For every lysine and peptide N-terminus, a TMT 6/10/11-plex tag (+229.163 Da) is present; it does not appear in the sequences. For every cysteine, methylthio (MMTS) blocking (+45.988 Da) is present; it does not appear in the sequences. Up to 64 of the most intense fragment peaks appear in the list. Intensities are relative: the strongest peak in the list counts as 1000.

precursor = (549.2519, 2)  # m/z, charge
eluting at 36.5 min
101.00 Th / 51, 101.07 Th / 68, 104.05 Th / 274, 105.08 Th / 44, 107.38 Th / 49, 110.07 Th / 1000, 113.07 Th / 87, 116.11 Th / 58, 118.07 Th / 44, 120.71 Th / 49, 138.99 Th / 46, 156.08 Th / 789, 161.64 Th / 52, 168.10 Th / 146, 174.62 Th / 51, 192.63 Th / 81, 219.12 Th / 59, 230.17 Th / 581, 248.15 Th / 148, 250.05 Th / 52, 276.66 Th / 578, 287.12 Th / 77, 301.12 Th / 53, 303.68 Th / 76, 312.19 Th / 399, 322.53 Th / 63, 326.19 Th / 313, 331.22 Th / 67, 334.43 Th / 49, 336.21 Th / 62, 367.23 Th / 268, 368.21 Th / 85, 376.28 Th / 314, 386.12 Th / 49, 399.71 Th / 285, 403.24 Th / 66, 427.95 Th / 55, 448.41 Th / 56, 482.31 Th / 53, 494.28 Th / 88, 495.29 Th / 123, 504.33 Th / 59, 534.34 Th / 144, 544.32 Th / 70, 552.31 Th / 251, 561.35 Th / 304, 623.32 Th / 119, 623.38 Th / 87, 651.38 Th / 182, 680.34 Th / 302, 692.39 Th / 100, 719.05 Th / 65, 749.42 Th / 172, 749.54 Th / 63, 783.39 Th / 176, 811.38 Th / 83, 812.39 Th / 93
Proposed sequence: TYEGMMH
Match confidence: 98%
Next best: none close
Calculated monoisotopic mass: 1096.4884 Da | Share of listed intensity explained: 39% | Cleavages seen: 6 of 6 | Precursor neutral mass: 1096.489 Da | Stretches of unproven order: none
Fragment annotation: 104.05 = immonium M, 110.07 = immonium H, 156.08 = y1, 230.17 = cleaved tag, 287.12 = y2, 331.22 = b1, 494.28 = b2, 623.32 = b3, 680.34 = b4, 783.39 = a5, 811.38 = b5

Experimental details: Sample source (organism): Oryctolagus cuniculus. The sample: strain: New Zealand White; material: left ventricular myocardium; tmt channels: daunorubicin-treated and saline control, 3 animals each. The protein sample was treated with trypsin for digestion. Fragment spectra were generated by HCD and measured on Q Exactive.